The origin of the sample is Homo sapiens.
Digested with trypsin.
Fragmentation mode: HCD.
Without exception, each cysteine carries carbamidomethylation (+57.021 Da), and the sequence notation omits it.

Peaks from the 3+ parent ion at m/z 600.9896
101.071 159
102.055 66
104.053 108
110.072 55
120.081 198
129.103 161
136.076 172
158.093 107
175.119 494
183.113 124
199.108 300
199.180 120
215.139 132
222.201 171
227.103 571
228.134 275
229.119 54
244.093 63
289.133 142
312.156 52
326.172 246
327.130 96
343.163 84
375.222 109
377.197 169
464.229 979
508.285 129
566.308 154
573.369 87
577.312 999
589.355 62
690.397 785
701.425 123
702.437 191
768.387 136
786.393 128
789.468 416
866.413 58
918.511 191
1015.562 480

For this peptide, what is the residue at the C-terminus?
R, that is, arginine.

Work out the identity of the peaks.
175.119 -> y1, 377.197 -> y3, 464.229 -> y4, 577.312 -> y5, 690.397 -> y6, 789.468 -> y7, 918.511 -> y8, 1015.562 -> y9, 508.285 -> y9++, 228.134 -> b3, 786.393 -> b8, 158.093 -> y1-NH3, 289.133 -> y2-NH3, 768.387 -> b8-H2O, 101.071 -> a2, 199.108 -> int(TP), 215.139 -> int(TL), 227.103 -> int(PE), 229.119 -> int(EV), 244.093 -> int(QD), 326.172 -> int(PEV), 343.163 -> int(VQD), 102.055 -> immonium E, 104.053 -> immonium M

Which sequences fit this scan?
GAVQDTLTPEVLLSAMR (prob. 99%)

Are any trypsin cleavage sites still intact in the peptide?
Count: 0.

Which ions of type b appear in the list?
b3 and b8.

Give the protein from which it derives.
Solute carrier family 22 member 12 (SLC22A12, Q96S37), residues 309 to 325.